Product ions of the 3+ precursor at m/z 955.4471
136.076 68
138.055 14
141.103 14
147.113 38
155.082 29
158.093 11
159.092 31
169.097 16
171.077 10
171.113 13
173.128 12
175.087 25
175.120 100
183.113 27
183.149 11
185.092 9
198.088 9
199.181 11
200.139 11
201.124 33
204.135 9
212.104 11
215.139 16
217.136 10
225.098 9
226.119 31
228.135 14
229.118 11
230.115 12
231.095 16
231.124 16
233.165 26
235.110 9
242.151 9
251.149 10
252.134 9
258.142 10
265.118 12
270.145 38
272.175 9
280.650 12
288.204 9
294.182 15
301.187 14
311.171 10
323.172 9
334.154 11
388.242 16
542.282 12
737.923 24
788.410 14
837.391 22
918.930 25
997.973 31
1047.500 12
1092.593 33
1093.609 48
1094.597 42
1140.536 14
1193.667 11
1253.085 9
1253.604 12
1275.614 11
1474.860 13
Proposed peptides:
  DFPGPAGEVSAYGPGAVSTAMVQDGDGRR (confidence 0.90)
Modified residues: none
Mass error: -0.0 ppm
Matched intensity: 35%
Order taken from the database: D1-P3, G4-A6, G7-E8, S10-A11, G13-D24, G27-R28
Identified fragments:
- 175.12: y1
- 136.08: Y immonium
- 997.97: y20²⁺
- 226.12: int GPA
- 918.93: y18²⁺
- 837.39: y17²⁺
- 388.24: y3
- 228.14: int GAV
- 1140.54: y23²⁺
- 280.65: y5²⁺
- 1047.50: y21²⁺
- 542.28: y5-H2O
- 158.09: y1-NH3
- 212.10: int GPG
- 258.14: int VSA
- 323.17: int PGPA
- 235.11: a2
- 252.13: y4²⁺
- 1253.09: y26²⁺

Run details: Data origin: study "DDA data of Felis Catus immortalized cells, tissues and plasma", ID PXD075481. Sample source (organism): Felis catus. Conditions of this sample: material: brain tissue; health: healthy. enzyme=trypsin. Instrument: Q Exactive HF; fragmentation: HCD.